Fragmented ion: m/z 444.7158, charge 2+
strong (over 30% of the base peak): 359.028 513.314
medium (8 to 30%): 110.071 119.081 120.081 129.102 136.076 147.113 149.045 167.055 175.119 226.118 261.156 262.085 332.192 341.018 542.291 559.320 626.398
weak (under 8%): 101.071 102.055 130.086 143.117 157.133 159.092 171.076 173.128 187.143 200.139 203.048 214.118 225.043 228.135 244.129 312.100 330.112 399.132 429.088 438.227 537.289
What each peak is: 129.10 [y1-H2O], 130.09 [y1-NH3], 147.11 [y1], 203.05 [a2], 244.13 [y2-NH3], 261.16 [y2], 312.10 [b3-H2O], 330.11 [b3], 332.19 [y3], 542.29 [y5-NH3], 559.32 [y5]
Ranking: {"C[+39.9949]SVNLANK": "favoured, 70%", "none of these": "outside chance, 30%"}
Neutral mass: 887.417 Da

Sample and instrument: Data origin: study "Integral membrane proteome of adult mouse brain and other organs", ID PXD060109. Biological source: Mus musculus. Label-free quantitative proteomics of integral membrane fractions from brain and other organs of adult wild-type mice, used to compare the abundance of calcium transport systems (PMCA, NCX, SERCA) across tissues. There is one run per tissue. Recorded for this sample: genotype: wild type; material: bladder; extract: integral membrane fraction (carbonate-extracted); time: adult. Cleavage enzyme: trypsin.